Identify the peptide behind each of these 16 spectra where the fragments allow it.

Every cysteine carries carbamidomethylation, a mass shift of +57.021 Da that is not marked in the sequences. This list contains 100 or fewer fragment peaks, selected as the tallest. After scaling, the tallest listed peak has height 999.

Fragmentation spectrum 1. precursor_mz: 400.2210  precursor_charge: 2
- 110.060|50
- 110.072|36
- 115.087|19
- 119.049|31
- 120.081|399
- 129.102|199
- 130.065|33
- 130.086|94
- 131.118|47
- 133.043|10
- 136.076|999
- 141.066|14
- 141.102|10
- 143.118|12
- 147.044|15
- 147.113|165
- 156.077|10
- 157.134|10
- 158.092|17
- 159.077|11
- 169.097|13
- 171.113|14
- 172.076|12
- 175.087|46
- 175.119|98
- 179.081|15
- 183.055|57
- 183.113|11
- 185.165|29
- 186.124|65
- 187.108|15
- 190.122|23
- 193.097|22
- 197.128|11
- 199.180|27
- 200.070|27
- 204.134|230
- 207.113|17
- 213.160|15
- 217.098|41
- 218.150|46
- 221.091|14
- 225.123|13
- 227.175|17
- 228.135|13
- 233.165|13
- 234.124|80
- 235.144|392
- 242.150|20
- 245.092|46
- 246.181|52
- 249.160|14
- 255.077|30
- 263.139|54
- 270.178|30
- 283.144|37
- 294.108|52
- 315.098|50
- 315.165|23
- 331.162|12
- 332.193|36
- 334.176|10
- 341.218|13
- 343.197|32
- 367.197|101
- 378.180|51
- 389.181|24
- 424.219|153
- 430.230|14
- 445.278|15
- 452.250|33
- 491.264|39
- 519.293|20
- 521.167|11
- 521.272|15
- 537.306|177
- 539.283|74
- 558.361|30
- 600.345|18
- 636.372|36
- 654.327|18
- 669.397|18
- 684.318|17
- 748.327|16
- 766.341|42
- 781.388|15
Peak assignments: 129.102 = y(1)-H2O | 130.086 = y(1)-NH3 | 136.076 = Y immonium | 143.118 = int. LG-CO | 147.113 = y(1) | 171.113 = int. LG | 185.165 = int. VL-CO | 186.124 = y(2)-H2O | 187.108 = y(2)-NH3 | 193.097 = int. GY-CO | 204.134 = y(2) | 213.160 = int. VL | 221.091 = int. GY | 235.144 = a(2) | 263.139 = b(2) | 334.176 = int. LGY | 367.197 = y(3) | 424.219 = y(4) | 537.306 = y(5) | 636.372 = y(6)
Top candidate: YVLGYGK (prob. 95%)
PTMs: none; Formula: C39H58N8O10; Calculated mass: 798.4276 Da; Species: Spodoptera frugiperda; Neutral mass: 798.427 Da; Residues whose order the peaks leave open: none

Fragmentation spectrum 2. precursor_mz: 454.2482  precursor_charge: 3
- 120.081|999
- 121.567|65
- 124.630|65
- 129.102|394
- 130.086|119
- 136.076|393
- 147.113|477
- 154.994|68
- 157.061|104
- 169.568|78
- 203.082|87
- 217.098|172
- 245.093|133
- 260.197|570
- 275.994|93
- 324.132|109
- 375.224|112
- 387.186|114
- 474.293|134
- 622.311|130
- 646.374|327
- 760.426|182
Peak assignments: no ion series assigned
Top candidate: unassigned
Neutral mass: 1359.723 Da

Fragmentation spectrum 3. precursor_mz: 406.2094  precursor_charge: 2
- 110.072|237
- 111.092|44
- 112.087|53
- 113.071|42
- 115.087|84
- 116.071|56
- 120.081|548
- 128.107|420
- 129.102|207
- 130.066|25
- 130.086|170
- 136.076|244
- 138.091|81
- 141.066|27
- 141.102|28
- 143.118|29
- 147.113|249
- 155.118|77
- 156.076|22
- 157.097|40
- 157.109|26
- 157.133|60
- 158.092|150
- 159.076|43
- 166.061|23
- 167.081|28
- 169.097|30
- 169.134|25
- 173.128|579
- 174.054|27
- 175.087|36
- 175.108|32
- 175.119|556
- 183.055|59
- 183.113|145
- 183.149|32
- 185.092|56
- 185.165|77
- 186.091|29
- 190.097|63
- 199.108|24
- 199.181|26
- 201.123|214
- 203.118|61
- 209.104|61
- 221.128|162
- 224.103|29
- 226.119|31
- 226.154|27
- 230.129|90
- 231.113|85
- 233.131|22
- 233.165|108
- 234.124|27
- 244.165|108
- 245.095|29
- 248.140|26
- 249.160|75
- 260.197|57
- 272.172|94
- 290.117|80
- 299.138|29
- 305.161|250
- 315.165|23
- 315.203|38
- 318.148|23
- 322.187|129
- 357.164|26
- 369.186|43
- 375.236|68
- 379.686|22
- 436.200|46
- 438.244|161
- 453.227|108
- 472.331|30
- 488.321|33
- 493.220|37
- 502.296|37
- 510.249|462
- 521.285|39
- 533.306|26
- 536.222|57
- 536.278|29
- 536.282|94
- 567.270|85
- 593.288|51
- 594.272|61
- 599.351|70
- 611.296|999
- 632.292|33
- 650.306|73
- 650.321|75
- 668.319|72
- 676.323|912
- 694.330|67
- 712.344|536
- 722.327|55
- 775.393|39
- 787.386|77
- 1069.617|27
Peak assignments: 112.087 = R-NH3 immonium | 120.081 = F immonium | 141.066 = int. TG-H2O | 157.109 = y(1)-H2O | 158.092 = y(1)-NH3 | 159.076 = int. TG | 173.128 = a(2) | 175.119 = y(1) | 183.113 = b(2)-H2O | 201.123 = b(2) | 290.117 = int. TGM | 305.161 = y(2)-NH3 | 322.187 = y(2) | 436.200 = y(3)-NH3 | 453.227 = y(3) | 493.220 = y(4)-NH3 | 510.249 = y(4) | 593.288 = y(5)-H2O | 594.272 = y(5)-NH3 | 611.296 = y(5) | 694.330 = y(6)-H2O | 712.344 = y(6)
Top candidate: VTTGMFR (prob. 98%)
PTMs: none; Formula: C35H58N10O10S; Calculated mass: 810.4058 Da; Neutral mass: 810.404 Da; Residues whose order the peaks leave open: none

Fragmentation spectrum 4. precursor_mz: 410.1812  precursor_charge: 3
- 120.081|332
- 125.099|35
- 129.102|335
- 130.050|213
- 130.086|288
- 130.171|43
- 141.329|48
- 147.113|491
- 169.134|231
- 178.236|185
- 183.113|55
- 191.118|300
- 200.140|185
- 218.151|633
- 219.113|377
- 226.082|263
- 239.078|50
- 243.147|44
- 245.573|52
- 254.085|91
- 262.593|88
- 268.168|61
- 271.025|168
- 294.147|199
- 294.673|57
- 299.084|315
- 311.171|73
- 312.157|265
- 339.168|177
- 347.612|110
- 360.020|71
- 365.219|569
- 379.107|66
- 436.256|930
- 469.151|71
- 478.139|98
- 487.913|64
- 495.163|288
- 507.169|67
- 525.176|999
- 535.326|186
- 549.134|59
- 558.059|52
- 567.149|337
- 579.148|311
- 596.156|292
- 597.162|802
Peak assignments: no ion series assigned
Top candidate: no reliable match
Neutral mass: 1227.522 Da

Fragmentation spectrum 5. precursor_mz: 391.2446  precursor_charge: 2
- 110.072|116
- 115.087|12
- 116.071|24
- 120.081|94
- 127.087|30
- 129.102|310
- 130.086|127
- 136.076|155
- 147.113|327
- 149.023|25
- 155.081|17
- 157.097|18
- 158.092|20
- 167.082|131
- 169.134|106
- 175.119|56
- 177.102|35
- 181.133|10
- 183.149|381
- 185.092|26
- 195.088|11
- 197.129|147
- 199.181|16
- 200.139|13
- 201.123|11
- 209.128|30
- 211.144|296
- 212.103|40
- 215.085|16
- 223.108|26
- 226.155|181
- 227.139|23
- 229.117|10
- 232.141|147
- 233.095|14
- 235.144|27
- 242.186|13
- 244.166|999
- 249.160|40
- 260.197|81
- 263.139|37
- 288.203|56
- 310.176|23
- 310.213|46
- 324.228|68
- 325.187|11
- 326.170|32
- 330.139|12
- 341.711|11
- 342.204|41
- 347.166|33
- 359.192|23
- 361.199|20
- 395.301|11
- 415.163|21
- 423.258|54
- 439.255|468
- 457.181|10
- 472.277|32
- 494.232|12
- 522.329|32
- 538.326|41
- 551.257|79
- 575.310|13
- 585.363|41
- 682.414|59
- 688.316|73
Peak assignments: 129.102 = y(1)-H2O | 130.086 = y(1)-NH3 | 147.113 = y(1) | 169.134 = a(2) | 197.129 = b(2) | 226.155 = y(2)-H2O | 227.139 = y(2)-NH3 | 244.166 = y(2) | 310.213 = b(3) | 324.228 = int. PII | 326.170 = int. IDP | 341.711 = y(6)²⁺ | 342.204 = int. IID | 359.192 = y(3) | 439.255 = int. PIID | 472.277 = y(4) | 538.326 = b(5) | 585.363 = y(5) | 682.414 = y(6)
Top candidate: VPIIDPK (prob. 90%)
PTMs: none; Formula: C37H64N8O10; Calculated mass: 780.4745 Da; Neutral mass: 780.475 Da; Residues whose order the peaks leave open: none

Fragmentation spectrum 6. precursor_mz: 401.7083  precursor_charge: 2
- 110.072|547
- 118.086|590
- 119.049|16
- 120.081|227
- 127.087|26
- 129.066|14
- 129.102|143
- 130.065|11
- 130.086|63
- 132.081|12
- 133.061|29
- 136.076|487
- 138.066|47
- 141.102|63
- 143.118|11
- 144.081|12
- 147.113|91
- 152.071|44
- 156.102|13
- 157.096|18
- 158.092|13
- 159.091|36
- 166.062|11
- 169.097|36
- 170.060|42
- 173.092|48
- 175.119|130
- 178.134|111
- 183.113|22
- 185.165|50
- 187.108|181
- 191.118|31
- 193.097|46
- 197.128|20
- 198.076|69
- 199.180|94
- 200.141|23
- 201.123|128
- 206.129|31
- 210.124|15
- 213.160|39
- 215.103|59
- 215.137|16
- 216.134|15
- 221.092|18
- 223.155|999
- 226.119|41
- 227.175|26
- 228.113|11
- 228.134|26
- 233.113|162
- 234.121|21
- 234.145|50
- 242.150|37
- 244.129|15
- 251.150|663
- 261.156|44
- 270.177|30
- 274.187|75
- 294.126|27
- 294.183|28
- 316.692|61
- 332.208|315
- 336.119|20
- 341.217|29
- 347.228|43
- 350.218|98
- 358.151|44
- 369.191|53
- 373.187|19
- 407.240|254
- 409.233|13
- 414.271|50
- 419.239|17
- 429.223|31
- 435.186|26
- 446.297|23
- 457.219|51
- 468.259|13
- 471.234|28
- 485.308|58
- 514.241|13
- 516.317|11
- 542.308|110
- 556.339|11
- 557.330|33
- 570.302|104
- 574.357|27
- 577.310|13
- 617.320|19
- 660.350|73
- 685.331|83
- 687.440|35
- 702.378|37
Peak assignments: 110.072 = H immonium | 118.086 = y(1) | 129.102 = int. VG-CO | 136.076 = Y immonium | 157.096 = int. VG | 185.165 = int. IV-CO | 193.097 = int. GY-CO | 213.160 = int. IV | 215.103 = y(2)-H2O | 221.092 = int. GY | 223.155 = a(2) | 233.113 = y(2) | 251.150 = b(2) | 332.208 = b(3)-H2O | 336.119 = int. GYD | 350.218 = b(3) | 407.240 = b(4) | 435.186 = y(4)-H2O | 542.308 = a(5) | 570.302 = b(5) | 685.331 = b(6)
Top candidate: HIVGYDV (prob. 30%)
Neutral mass: 801.402 Da

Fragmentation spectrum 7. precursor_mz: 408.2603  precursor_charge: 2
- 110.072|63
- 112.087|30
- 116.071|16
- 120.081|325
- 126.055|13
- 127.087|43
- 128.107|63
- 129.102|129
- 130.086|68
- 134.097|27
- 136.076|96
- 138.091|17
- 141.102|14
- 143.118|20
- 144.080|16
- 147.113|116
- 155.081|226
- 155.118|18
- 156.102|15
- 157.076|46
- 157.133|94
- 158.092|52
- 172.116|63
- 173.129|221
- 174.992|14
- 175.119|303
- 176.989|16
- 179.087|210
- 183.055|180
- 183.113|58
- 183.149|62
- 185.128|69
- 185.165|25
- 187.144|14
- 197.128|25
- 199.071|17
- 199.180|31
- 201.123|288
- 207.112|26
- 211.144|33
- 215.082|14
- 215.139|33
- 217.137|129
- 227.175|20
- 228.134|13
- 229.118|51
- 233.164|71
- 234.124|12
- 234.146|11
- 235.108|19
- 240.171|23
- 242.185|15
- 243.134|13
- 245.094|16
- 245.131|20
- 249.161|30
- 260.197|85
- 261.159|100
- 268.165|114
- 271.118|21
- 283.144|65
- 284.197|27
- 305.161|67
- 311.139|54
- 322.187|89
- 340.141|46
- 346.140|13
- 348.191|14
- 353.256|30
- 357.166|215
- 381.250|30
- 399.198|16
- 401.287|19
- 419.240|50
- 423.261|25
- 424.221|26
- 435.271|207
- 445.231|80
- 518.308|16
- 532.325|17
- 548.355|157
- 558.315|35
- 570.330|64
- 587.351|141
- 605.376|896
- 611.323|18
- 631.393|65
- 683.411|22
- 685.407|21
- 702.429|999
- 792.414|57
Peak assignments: 112.087 = R-NH3 immonium | 120.081 = F immonium | 127.087 = int. PG-CO | 155.081 = int. PG | 158.092 = y(1)-NH3 | 175.119 = y(1) | 183.149 = a(2) | 199.180 = int. II-CO | 211.144 = b(2) | 227.175 = int. II | 233.164 = int. IF-CO | 240.171 = a(3) | 261.159 = int. IF | 268.165 = b(3) | 284.197 = int. GII | 305.161 = y(2)-NH3 | 322.187 = y(2) | 353.256 = a(4) | 381.250 = b(4) | 435.271 = y(3) | 548.355 = y(4) | 605.376 = y(5) | 685.407 = y(6)-NH3 | 702.429 = y(6)
Top candidate: IPGIIFR (prob. 90%)
PTMs: none; Formula: C40H66N10O8; Calculated mass: 814.5065 Da; Neutral mass: 814.506 Da; Residues whose order the peaks leave open: none

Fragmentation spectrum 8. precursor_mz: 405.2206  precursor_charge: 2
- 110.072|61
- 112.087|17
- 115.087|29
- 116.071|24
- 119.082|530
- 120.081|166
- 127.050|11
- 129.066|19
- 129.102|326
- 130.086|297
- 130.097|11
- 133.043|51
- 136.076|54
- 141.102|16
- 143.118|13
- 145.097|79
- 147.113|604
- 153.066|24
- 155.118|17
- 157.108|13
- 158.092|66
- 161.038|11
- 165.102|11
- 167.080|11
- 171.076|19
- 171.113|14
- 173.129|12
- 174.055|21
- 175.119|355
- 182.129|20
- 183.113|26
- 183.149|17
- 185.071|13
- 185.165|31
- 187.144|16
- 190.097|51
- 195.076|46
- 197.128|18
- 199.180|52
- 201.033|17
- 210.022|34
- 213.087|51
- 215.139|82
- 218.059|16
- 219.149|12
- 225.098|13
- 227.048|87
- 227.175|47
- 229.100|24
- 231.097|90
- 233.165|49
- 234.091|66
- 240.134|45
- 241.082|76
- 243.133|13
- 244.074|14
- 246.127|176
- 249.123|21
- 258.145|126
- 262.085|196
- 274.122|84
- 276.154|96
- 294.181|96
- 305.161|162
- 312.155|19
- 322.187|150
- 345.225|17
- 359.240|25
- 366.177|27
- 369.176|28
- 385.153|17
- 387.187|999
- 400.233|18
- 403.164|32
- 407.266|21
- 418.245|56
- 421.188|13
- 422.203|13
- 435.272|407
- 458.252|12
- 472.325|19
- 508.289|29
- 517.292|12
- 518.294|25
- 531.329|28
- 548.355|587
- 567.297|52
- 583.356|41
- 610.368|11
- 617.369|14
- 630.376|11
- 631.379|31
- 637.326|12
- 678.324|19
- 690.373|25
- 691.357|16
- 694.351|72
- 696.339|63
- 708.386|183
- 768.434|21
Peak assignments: no ion series assigned
Top candidate: not identified
Neutral mass: 808.427 Da

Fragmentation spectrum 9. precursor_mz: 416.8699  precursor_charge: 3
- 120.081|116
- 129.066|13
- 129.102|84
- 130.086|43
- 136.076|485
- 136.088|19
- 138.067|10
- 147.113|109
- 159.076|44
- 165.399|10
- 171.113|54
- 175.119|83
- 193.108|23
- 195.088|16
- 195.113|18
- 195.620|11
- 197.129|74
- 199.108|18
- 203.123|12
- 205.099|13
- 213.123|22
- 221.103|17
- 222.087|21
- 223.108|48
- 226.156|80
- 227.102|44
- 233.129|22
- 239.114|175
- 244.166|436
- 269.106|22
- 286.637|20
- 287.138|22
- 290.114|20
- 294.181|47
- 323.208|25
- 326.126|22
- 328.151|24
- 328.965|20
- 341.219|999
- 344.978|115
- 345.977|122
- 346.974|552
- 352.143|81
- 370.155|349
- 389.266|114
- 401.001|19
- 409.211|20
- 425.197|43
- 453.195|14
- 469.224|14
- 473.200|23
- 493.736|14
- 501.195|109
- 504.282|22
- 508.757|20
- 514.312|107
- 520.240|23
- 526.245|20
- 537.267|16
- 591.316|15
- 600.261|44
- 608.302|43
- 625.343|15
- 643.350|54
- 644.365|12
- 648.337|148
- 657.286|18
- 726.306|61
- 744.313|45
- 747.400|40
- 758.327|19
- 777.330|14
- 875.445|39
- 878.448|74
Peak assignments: no ion series assigned
Top candidate: unidentified
Neutral mass: 1247.588 Da

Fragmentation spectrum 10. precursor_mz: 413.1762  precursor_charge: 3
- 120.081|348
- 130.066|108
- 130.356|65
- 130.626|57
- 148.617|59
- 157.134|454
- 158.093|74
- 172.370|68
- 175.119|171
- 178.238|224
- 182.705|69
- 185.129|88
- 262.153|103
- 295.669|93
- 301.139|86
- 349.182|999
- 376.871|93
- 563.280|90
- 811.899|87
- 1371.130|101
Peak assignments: no ion series assigned
Top candidate: unassigned
Neutral mass: 1236.507 Da

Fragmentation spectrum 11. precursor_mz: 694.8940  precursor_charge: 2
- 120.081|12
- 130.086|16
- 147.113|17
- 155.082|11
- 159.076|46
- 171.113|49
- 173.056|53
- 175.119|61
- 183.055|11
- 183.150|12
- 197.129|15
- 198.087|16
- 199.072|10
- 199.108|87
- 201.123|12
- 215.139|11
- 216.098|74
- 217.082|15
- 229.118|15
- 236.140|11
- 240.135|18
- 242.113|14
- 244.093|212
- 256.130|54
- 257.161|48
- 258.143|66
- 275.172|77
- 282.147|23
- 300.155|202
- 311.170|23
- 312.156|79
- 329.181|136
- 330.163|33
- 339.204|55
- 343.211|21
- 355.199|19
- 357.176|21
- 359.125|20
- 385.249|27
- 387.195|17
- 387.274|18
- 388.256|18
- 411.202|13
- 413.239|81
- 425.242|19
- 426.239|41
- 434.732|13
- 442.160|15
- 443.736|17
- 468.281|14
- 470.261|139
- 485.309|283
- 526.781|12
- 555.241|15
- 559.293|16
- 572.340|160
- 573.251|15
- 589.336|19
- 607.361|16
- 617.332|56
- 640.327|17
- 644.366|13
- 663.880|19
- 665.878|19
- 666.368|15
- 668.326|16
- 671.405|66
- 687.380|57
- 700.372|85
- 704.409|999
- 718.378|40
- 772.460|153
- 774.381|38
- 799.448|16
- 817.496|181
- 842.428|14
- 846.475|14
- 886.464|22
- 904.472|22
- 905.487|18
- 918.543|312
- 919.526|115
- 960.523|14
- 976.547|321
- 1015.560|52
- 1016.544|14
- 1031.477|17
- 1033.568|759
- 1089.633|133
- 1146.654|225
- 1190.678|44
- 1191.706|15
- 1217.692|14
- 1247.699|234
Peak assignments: no ion series assigned
Top candidate: unassigned
Neutral mass: 1387.773 Da

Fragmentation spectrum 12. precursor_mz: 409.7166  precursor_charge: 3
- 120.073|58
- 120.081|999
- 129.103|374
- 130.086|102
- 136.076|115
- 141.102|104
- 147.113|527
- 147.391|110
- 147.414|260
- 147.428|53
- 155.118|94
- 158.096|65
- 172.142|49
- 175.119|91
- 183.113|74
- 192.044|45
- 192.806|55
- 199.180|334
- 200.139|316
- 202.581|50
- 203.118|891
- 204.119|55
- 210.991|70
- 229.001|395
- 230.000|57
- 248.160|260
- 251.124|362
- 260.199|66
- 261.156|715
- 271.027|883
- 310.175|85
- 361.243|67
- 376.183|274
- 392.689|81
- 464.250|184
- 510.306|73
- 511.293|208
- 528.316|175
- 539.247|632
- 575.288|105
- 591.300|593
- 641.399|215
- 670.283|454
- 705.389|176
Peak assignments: no ion series assigned
Top candidate: no confident match
Neutral mass: 1226.128 Da

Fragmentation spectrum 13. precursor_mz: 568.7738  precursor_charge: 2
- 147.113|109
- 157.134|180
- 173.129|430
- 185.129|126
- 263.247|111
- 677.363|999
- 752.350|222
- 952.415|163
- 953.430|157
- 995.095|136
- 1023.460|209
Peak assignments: 147.113 = y(1) | 157.134 = a(2) | 185.129 = b(2) | 677.363 = y(7) | 952.415 = y(9) | 1023.460 = y(10)
Top candidate: LADCPGFGATK (prob. 90%)
PTMs: only the fixed ones; Formula: C49H77N13O16S; Calculated mass: 1135.5332 Da; Species: Trichoplusia ni; Neutral mass: 1135.533 Da; Residues whose order the peaks leave open: D3-C4, P5-T10

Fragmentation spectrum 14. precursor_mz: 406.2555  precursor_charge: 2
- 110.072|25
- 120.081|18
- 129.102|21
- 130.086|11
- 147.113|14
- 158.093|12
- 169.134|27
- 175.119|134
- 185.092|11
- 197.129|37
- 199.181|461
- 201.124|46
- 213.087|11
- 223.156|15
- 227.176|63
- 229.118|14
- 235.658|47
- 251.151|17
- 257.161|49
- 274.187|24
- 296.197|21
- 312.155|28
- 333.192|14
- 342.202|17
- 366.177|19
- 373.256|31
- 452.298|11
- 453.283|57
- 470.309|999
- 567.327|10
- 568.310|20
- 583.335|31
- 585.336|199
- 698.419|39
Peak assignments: 158.093 = y(1)-NH3 | 169.134 = int. PV-CO | 175.119 = y(1) | 185.092 = int. DP-CO | 197.129 = int. PV | 199.181 = a(2) | 201.124 = int. ID-CO | 213.087 = int. DP | 227.176 = b(2) | 229.118 = int. ID | 235.658 = y(4)²⁺ | 257.161 = y(2)-NH3 | 274.187 = y(2) | 296.197 = int. PVV | 312.155 = int. DPV | 342.202 = b(3) | 373.256 = y(3) | 452.298 = y(4)-H2O | 453.283 = y(4)-NH3 | 470.309 = y(4) | 567.327 = y(5)-H2O | 568.310 = y(5)-NH3 | 585.336 = y(5) | 698.419 = y(6)
Top candidate: LIDPVVR (prob. 95%)
PTMs: none; Formula: C37H66N10O10; Calculated mass: 810.4963 Da; Species: Spodoptera frugiperda; Neutral mass: 810.496 Da; Residues whose order the peaks leave open: none

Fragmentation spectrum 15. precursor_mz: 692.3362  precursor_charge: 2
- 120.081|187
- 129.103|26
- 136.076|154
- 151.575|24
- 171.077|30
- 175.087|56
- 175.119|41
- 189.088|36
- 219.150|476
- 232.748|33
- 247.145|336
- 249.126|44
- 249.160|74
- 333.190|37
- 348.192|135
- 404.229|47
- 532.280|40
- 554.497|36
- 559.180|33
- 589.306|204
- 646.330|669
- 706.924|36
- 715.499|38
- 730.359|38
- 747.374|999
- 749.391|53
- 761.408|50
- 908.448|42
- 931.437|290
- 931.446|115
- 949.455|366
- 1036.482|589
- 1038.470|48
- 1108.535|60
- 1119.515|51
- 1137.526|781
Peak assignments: no ion series assigned
Top candidate: no peptide assigned
Neutral mass: 1382.658 Da

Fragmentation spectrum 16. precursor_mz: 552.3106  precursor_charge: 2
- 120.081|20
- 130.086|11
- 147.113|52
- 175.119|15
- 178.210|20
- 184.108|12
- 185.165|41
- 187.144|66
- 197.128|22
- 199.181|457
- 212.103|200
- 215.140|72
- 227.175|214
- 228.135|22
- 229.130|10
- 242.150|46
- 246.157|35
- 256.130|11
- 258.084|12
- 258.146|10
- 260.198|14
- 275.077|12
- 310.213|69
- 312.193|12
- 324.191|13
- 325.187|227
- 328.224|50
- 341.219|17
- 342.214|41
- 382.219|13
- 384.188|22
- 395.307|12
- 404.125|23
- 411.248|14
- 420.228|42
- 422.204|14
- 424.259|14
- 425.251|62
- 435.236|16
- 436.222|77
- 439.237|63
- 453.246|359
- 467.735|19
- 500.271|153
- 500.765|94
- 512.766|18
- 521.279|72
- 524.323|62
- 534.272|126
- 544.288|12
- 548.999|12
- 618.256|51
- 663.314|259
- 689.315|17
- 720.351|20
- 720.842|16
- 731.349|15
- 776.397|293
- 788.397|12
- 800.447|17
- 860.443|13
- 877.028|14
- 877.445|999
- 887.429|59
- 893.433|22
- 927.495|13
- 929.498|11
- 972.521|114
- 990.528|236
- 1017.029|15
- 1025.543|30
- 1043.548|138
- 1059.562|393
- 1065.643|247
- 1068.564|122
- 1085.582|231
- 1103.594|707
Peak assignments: 130.086 = y(1)-NH3 | 147.113 = y(1) | 187.144 = int. LT-CO | 197.128 = int. LT-H2O | 199.181 = a(2) | 215.140 = int. LT | 227.175 = b(2) | 260.198 = y(2) | 310.213 = b(3)-H2O | 328.224 = b(3) | 404.125 = int. ENC | 420.228 = y(3) | 534.272 = y(4) | 663.314 = y(5) | 776.397 = y(6) | 877.445 = y(7) | 972.521 = y(8)-H2O | 990.528 = y(8)
Top candidate: ILTLENCIK (prob. 85%) / IITLENCIK (prob. 10%)
PTMs: only the fixed ones; Formula: C48H86N12O15S; Calculated mass: 1102.6056 Da; Neutral mass: 1102.607 Da; Residues whose order the peaks leave open: none

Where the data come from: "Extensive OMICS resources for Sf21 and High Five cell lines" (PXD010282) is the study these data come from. The study's record names Spodoptera frugiperda and Trichoplusia ni. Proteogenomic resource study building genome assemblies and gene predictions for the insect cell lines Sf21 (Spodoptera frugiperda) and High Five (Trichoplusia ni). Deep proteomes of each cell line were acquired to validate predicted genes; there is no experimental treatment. enzyme=trypsin. Where isotope peaks gave a fragment's charge, it was converted to its singly charged m/z.